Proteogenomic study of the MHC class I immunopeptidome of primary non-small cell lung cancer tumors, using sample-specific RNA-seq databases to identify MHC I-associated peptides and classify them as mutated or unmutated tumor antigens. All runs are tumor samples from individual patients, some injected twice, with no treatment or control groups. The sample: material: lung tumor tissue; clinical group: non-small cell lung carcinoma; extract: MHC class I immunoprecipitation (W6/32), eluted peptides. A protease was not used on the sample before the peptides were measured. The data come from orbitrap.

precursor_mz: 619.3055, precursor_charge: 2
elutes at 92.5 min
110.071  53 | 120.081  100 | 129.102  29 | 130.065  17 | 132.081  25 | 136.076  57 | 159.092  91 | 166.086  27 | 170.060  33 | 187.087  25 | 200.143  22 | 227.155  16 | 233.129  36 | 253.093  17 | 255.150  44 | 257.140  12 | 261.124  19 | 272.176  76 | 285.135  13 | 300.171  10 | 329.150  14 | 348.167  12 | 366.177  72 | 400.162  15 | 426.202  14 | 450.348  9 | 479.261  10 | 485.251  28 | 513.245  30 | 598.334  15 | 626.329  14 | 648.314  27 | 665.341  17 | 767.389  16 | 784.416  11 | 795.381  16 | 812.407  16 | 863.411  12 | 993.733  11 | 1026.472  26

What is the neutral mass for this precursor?
1236.596 Da, the result of (m/z minus 1.00728) times 2.

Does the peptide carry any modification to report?
Nope.

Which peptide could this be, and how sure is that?
WILDHFPYF [0.98]

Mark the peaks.
110.071 is imm H; 120.081 is imm F; 136.076 is imm Y; 159.092 is imm W; 166.086 is y1; 233.129 is int. PY-CO; 253.093 is int. DH; 257.140 is int. HF-CO; 261.124 is int. PY; 272.176 is a2; 285.135 is int. HF; 300.171 is b2; 329.150 is y2; 366.177 is int. LDH; 400.162 is int. DHF; 426.202 is y3; 479.261 is int. ILDH; 513.245 is int. LDHF; 665.341 is b5; 784.416 is a6; 812.407 is b6

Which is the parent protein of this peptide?
Forkhead box protein N2 (FOXN2, P32314), residues 141 to 149.

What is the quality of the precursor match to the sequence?
Taking 619.3057 as the calculated m/z, the error equals -0.3 ppm.